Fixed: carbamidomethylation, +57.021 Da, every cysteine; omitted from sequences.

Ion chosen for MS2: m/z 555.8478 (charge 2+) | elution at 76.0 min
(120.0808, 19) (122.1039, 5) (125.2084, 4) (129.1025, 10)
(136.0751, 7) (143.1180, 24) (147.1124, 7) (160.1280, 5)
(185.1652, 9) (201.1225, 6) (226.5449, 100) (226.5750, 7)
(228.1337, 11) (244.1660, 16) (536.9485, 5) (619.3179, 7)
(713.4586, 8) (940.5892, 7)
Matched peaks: 129.1025 -> y1-H2O | 143.1180 -> a2 | 147.1124 -> y1 | 228.1337 -> b3 | 244.1660 -> y2 | 713.4586 -> y7 | 940.5892 -> y10
Candidates:
#1 GLGAVLSGIVPK | good
Chemical formula: C51H91N13O14
Calculated monoisotopic mass: 1109.6808 Da
Share of listed intensity explained: 32%
Backbone bonds with an ion: 5 of 11
Precursor neutral mass: 1109.681 Da
Stretches of unproven order: G1-L2, A4-V5, L6-V10

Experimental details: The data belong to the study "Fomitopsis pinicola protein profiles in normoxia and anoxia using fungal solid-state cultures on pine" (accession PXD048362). The sample analysed here came from Fomitopsis pinicola. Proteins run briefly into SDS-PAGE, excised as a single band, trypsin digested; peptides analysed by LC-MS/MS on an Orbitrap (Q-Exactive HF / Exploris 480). The enzyme used for digestion was trypsin. Data acquired on Orbitrap Exploris 480.